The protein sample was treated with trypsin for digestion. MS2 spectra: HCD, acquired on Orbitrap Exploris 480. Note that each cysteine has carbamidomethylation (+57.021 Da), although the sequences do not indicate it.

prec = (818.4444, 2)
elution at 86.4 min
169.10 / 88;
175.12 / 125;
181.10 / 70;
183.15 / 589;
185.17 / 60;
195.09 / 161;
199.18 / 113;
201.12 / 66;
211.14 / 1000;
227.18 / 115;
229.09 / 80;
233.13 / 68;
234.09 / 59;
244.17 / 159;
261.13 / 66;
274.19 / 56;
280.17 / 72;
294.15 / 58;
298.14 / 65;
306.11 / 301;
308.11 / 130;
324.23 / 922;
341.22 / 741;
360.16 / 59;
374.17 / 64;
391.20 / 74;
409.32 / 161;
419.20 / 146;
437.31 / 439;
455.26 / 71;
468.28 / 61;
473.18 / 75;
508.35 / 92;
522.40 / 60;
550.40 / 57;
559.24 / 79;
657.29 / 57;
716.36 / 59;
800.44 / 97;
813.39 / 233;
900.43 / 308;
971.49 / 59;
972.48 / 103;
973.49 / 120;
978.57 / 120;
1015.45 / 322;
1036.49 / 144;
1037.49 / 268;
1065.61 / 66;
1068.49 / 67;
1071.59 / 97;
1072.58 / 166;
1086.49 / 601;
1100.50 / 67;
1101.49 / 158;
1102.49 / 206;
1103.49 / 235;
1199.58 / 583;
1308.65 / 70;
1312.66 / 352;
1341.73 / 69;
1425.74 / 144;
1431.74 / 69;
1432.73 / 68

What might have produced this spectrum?
1) IPIILADSPCTNPPK, 99%

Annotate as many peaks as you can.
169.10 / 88 unassigned;
175.12 / 125 unassigned;
181.10 / 70 unassigned;
183.15 / 589 a2;
185.17 / 60 unassigned;
195.09 / 161 unassigned;
199.18 / 113 int. II-28;
201.12 / 66 unassigned;
211.14 / 1000 b2;
227.18 / 115 int. II;
229.09 / 80 unassigned;
233.13 / 68 unassigned;
234.09 / 59 unassigned;
244.17 / 159 y2;
261.13 / 66 unassigned;
274.19 / 56 unassigned;
280.17 / 72 unassigned;
294.15 / 58 unassigned;
298.14 / 65 unassigned;
306.11 / 301 unassigned;
308.11 / 130 unassigned;
324.23 / 922 b3;
341.22 / 741 y3;
360.16 / 59 unassigned;
374.17 / 64 unassigned;
391.20 / 74 unassigned;
409.32 / 161 a4;
419.20 / 146 unassigned;
437.31 / 439 b4;
455.26 / 71 y4;
468.28 / 61 unassigned;
473.18 / 75 int. PCTN;
508.35 / 92 int. PIILA;
522.40 / 60 a5;
550.40 / 57 b5;
559.24 / 79 unassigned;
657.29 / 57 unassigned;
716.36 / 59 unassigned;
800.44 / 97 unassigned;
813.39 / 233 y7;
900.43 / 308 y8;
971.49 / 59 unassigned;
972.48 / 103 unassigned;
973.49 / 120 unassigned;
978.57 / 120 unassigned;
1015.45 / 322 y9;
1036.49 / 144 unassigned;
1037.49 / 268 unassigned;
1065.61 / 66 unassigned;
1068.49 / 67 y10-18;
1071.59 / 97 unassigned;
1072.58 / 166 unassigned;
1086.49 / 601 y10;
1100.50 / 67 unassigned;
1101.49 / 158 unassigned;
1102.49 / 206 unassigned;
1103.49 / 235 unassigned;
1199.58 / 583 y11;
1308.65 / 70 unassigned;
1312.66 / 352 y12;
1341.73 / 69 unassigned;
1425.74 / 144 y13;
1431.74 / 69 unassigned;
1432.73 / 68 unassigned

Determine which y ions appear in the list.
y2, y3, y4, y7, y8, y9, y10, y11, y12 and y13.

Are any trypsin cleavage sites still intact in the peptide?
No missed sites.

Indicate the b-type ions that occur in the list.
b2, b3, b4 and b5.

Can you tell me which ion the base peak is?
The peak at m/z 211.14 is the ion b2, which here means the first 2 residues (IP), charge 1+.